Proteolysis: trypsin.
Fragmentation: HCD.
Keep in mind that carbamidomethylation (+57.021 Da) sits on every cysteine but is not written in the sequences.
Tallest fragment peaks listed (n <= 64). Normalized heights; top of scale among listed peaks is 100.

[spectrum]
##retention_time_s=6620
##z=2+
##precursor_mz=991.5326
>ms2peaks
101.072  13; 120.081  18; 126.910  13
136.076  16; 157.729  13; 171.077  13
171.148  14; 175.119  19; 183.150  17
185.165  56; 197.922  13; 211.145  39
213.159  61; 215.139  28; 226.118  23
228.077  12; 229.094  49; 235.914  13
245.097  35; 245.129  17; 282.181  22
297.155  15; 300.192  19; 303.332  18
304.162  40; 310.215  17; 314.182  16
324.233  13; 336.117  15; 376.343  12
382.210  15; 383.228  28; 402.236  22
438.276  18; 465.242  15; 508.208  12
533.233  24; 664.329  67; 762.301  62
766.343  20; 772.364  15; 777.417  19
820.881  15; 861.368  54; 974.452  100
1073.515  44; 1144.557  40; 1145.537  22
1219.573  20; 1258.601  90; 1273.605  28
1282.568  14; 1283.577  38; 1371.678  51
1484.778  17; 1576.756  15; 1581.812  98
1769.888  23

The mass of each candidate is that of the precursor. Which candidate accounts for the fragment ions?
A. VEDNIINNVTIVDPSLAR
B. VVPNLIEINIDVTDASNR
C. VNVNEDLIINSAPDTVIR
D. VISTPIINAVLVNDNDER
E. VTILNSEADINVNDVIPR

Candidate D, VISTPIINAVLVNDNDER. Matched ions (b and y): 1 for A, 1 for B, 1 for C, 15 for D and 1 for E.

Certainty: 99%
Interpreted peaks: y(1) at 175.119, internal PI-CO at 183.150, a(2) at 185.165, internal PI at 211.145, b(2) at 213.159, b(3)-H2O at 282.181, b(3) at 300.192, y(2) at 304.162, b(4)-H2O at 383.228, y(4) at 533.233, y(6) at 762.301, y(7) at 861.368, y(8) at 974.452, y(9) at 1073.515, y(10) at 1144.557, y(11) at 1258.601, y(12) at 1371.678, y(13) at 1484.778, y(14) at 1581.812, y(16) at 1769.888